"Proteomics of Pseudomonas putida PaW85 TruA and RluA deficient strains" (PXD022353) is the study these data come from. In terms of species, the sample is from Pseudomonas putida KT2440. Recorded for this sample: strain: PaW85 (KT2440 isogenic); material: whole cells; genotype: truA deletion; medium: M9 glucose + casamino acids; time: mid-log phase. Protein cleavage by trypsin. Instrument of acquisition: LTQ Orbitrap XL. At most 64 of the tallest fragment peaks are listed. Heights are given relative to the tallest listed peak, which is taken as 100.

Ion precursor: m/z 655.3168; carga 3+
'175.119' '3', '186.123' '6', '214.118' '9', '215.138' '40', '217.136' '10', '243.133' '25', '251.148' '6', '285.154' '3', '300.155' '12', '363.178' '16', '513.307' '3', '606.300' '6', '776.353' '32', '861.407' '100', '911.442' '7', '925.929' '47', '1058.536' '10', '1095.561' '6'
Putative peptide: IEGITELRDESDKDGMR
Assignment confidence: 0.45
Not ruled out: LEGITELRDESDKDGMR, 0.45
The sequence fits with Ile and with Leu.
Measured neutral mass: 1962.929 Da
Peak labels, assuming the first: 861.407 y15^2+, 925.929 y16^2+, 215.138 a2, 776.353 y13^2+, 243.133 b2, 363.178 y3, 300.155 b3, 606.300 y5, 175.119 y1